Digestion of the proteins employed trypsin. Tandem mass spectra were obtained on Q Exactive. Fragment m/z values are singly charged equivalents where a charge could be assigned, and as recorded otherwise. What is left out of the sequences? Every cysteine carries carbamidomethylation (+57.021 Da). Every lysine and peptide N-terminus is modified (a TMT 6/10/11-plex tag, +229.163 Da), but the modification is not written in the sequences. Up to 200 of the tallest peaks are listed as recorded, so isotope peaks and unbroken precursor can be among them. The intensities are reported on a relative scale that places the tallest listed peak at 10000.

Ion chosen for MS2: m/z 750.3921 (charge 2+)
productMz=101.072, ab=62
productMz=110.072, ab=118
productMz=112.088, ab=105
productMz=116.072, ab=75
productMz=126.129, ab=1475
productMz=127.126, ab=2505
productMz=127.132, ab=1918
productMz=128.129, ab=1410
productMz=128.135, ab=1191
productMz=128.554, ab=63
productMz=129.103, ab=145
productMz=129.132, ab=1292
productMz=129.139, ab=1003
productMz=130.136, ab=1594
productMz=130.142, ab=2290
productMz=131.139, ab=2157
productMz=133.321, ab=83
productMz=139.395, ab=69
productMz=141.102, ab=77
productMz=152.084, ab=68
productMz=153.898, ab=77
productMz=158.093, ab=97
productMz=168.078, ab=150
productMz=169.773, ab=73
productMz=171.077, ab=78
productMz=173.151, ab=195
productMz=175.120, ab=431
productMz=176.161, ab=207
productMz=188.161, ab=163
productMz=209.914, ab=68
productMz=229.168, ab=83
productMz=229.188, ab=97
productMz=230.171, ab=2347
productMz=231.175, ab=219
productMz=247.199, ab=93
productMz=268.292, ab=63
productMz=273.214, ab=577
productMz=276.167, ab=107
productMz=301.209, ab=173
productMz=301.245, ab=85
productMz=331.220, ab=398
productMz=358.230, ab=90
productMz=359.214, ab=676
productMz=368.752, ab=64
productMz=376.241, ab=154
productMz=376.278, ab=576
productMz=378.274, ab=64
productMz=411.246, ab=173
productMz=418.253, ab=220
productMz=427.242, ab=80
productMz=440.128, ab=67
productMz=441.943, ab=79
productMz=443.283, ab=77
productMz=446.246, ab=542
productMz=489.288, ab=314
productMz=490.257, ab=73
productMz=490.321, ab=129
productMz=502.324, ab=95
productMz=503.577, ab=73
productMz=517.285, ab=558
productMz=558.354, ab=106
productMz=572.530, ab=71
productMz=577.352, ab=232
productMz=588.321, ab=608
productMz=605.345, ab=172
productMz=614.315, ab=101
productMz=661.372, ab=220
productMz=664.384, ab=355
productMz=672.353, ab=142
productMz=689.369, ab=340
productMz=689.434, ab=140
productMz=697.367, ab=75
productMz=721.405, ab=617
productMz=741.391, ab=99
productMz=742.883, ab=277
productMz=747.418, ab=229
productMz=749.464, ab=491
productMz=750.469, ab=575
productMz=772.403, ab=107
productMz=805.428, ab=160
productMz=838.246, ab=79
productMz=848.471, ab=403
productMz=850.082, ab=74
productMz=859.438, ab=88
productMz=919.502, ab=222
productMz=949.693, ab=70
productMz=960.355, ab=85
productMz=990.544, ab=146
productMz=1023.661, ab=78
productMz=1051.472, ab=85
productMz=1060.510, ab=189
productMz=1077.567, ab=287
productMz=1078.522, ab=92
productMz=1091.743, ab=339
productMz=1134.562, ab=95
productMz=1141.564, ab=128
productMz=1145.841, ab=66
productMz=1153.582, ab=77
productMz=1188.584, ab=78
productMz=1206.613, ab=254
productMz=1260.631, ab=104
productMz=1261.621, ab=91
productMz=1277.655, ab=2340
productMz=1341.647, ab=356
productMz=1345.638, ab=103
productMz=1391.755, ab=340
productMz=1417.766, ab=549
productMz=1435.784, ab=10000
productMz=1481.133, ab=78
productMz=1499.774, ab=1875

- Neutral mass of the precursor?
  1498.770 Da, found by subtracting 1.00728 from the m/z and multiplying the difference by 2.

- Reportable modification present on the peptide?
  Yes: oxidation on M6.

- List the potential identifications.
  ESAATM[+15.9949]SSNK [99%]

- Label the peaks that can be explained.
  127.126 (tag reporter) | 230.171 (whole tag) | 130.142 (tag reporter) | 131.139 (tag reporter) | 127.132 (tag reporter) | 1499.774 (prec) | 130.136 (tag reporter) | 126.129 (tag reporter) | 128.129 (tag reporter) | 129.132 (tag reporter) | 128.135 (tag reporter) | 129.139 (tag reporter) | 359.214 (b1) | 588.321 (b4) | 376.278 (y1) | 517.285 (b3) | 446.246 (b2) | 848.471 (y6-CH4SO) | 331.220 (a1) | 664.384 (y4) | 689.369 (b5) | 489.288 (a3) | 577.352 (y3) | 747.418 (y5-CH4SO) | 919.502 (y7-CH4SO) | 418.253 (a2) | 661.372 (a5) | 231.175 (whole tag M+1) | 1060.510 (b9-CH4SO) | 990.544 (y8-CH4SO) | 490.321 (y2) | 772.403 (b6-CH4SO) | 741.391 (prec-H2O++) | 859.438 (b7-CH4SO)

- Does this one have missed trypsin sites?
  Missed cleavages: none.